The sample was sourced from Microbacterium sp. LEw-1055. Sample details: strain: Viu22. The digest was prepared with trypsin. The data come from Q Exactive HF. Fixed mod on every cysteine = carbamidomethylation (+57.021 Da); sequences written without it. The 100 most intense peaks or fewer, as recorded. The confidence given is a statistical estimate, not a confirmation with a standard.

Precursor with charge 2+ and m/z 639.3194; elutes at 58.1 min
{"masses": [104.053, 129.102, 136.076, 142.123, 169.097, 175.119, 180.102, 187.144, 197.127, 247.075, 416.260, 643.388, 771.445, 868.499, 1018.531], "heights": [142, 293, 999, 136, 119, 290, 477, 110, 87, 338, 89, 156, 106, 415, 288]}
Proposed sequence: MDYPQNLAAVR
Est. probability: 99%
Precursor mass error: +0.7 ppm; Share of listed intensity explained: 63%; Cleavages seen: 6 of 10; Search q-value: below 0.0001; Measured neutral mass: 1276.624 Da; Order taken from the database: M1-D2, N6-L7, A8-V10
Peak annotations:
m/z 104.053: imm. M
m/z 136.076: imm. Y
m/z 175.119: y(1)
m/z 247.075: b(2)
m/z 416.260: y(4)
m/z 643.388: y(6)
m/z 771.445: y(7)
m/z 868.499: y(8)